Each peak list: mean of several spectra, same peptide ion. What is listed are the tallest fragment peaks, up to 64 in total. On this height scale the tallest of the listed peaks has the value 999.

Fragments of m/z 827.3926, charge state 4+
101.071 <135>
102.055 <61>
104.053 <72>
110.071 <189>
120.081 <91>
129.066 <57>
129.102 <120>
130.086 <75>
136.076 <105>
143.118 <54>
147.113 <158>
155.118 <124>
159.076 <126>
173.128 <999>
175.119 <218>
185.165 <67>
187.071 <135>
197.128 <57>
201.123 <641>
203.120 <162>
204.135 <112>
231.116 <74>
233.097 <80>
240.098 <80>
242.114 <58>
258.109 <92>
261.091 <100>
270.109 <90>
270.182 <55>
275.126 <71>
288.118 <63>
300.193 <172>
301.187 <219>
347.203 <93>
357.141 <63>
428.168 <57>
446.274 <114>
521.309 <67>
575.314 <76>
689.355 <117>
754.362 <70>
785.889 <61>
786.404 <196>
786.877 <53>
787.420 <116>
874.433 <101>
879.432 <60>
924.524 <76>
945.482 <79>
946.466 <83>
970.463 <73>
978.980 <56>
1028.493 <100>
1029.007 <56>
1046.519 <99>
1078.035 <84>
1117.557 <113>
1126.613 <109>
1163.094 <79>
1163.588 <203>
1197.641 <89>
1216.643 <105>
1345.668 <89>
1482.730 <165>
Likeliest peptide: M[+15.9949]CLVMEQMGLVVEAHHHEVATAGQNEVATR, less likely, 35% / MCLVM[+15.9949]EQMGLVVEAHHHEVATAGQNEVATR, less likely, 35% / MCLVMEQM[+15.9949]GLVVEAHHHEVATAGQNEVATR, less likely, 30%
Too few site-determining ions to place the modification firmly.
Organism: Escherichia coli
What each peak is, taking the likeliest candidate:
175.119  y1
347.203  y3
446.274  y4
575.314  y5
689.355  y6
874.433  y8
945.482  y9
1046.519  y10
1117.557  y11
1216.643  y12
1345.668  y13
1482.730  y14
978.980  y18^2
1028.493  y19^2
1078.035  y20^2
1163.094  y22^2
754.362  b20^3
970.463  y18-NH3^2
270.182  int(GLV)
101.071  imm Q
102.055  imm E
104.053  imm M
110.071  imm H
1029.007  y19^2 M+1
1163.588  y22^2 M+1

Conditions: Sample from Escherichia coli. The spectra were recorded with HCD fragmentation.